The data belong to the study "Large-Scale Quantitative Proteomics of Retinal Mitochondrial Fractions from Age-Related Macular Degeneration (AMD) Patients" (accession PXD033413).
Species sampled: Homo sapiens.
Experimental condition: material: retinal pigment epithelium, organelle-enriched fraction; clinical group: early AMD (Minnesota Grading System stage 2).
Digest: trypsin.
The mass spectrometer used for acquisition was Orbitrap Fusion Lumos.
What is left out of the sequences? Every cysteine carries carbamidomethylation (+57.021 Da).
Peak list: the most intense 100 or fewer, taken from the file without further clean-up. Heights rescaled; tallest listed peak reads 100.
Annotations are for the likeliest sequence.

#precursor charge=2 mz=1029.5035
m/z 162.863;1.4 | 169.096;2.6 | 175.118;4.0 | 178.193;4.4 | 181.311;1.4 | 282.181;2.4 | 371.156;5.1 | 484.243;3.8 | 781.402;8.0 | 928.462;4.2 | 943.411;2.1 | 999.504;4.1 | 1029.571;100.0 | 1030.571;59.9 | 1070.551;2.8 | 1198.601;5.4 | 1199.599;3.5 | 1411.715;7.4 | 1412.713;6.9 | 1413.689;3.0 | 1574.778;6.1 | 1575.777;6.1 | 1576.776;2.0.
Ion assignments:
* 175.118 = y1 +R
* 781.402 = y7
* 928.462 = y8 +F
* 999.504 = y9 +A
* 1070.551 = y10 +A
* 1198.601 = y11 +Q
* 1411.715 = y14 +GGV
* 1574.778 = y15 +Y
* 371.156 = b4
* 484.243 = b5 +L
* 1413.689 = b15-H2O
* 169.096 = int(PA)
* 282.181 = int(PAL)
* 1199.599 = y11 iso1
* 1412.713 = y14 iso1
* 1575.777 = y15 iso1
* 1576.776 = y15 iso2
Suggested sequence: SDPALYGGVQAAFPGAFSFR
Confidence: probable
Next best: nothing close
Modifications: none
Monoisotopic mass: 2057.0007 Da
Mass error: -4.0 ppm
Intensity explained: 31%
Backbone bonds with an ion: 9 of 19
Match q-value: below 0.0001